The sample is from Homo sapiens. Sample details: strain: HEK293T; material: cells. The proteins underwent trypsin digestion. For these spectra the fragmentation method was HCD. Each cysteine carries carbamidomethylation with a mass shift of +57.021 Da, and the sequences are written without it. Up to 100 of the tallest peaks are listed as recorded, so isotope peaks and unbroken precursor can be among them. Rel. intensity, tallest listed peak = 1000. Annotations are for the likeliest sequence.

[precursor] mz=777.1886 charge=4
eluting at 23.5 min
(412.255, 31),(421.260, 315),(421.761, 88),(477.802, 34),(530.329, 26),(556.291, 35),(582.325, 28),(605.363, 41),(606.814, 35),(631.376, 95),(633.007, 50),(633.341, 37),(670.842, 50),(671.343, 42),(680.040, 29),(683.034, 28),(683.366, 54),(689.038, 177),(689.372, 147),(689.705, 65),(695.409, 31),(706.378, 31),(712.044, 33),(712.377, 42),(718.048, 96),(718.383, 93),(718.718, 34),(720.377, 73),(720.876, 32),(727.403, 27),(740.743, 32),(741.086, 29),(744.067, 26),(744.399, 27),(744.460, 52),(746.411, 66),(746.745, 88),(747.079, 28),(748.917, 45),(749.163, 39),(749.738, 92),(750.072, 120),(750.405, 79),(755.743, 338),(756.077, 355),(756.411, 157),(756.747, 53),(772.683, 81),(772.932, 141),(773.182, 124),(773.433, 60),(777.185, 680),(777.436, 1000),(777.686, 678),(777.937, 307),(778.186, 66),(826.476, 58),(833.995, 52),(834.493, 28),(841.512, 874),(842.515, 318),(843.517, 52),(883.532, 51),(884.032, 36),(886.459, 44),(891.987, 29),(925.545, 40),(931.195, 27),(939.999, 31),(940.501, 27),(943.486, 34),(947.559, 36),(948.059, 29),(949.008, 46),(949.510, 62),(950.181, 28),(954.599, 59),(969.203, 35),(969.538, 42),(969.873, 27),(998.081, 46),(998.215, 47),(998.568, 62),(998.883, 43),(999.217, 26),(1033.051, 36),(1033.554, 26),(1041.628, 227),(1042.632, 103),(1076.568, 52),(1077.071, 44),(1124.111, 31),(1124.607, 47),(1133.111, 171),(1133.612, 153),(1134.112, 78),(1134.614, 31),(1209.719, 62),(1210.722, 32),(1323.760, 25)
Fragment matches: y5 at 530.329; y6 at 631.376; y7 at 744.460; y8 at 841.512; y8²⁺ at 421.260; y9 at 954.599; y9²⁺ at 477.802; y10 at 1041.628; y12 at 1209.719; y12²⁺ at 605.363; y13 at 1323.760; y16²⁺ at 833.995; y17²⁺ at 883.532; y18²⁺ at 947.559; y19²⁺ at 998.081; y28³⁺ at 969.203; y29³⁺ at 998.215; y29⁴⁺ at 748.917; b8 at 886.459; b9 at 943.486; b11²⁺ at 556.291; b12²⁺ at 606.814; b13²⁺ at 670.842; b14²⁺ at 720.377; b17²⁺ at 891.987; b18²⁺ at 949.008; b18³⁺ at 633.007; b20²⁺ at 1033.051; b20³⁺ at 689.038; b21²⁺ at 1076.568; b21³⁺ at 718.048; b22²⁺ at 1133.111; b22³⁺ at 755.743; b28³⁺ at 949.510; y8-H2O²⁺ at 412.255; b18-H2O²⁺ at 939.999; b22-H2O²⁺ at 1124.111; b22-NH3²⁺ at 1124.607; precursor-H2O⁴⁺ at 772.683; precursor-NH3⁴⁺ at 772.932; precursor⁴⁺ at 777.185; internal PLTQAA at 582.325; y8²⁺ isotope at 421.761; b18³⁺ isotope at 633.341; b13²⁺ isotope at 671.343; b20³⁺ isotope at 689.372; b20³⁺ 2nd isotope at 689.705; b21³⁺ isotope at 718.383; b21³⁺ 2nd isotope at 718.718; b14²⁺ isotope at 720.876; y29⁴⁺ isotope at 749.163; b22³⁺ isotope at 756.077; b22³⁺ 2nd isotope at 756.411; b22³⁺ 3rd isotope at 756.747; precursor-NH3⁴⁺ isotope at 773.182; precursor-NH3⁴⁺ 2nd isotope at 773.433; precursor⁴⁺ isotope at 777.436; precursor⁴⁺ 2nd isotope at 777.686; precursor⁴⁺ 3rd isotope at 777.937; y16²⁺ isotope at 834.493; y8 isotope at 842.515; y8 2nd isotope at 843.517; y17²⁺ isotope at 884.032; b18-H2O²⁺ isotope at 940.501; y18²⁺ isotope at 948.059; y28³⁺ isotope at 969.538; y28³⁺ 2nd isotope at 969.873; b20²⁺ isotope at 1033.554; y10 isotope at 1042.632; b21²⁺ isotope at 1077.071; b22²⁺ isotope at 1133.612; b22²⁺ 2nd isotope at 1134.112; b22²⁺ 3rd isotope at 1134.614; y12 isotope at 1210.722
Candidate: ISDGKKQEGPATQVSKKNPASLPLTQAALK
Confidence: 0.99
Mods: none; Monoisotopic mass: 3104.7194 Da; Error: +1.9 ppm; Share of listed intensity explained: 88%; Cleavages seen: 17 of 29; Observed mass: 3104.725 Da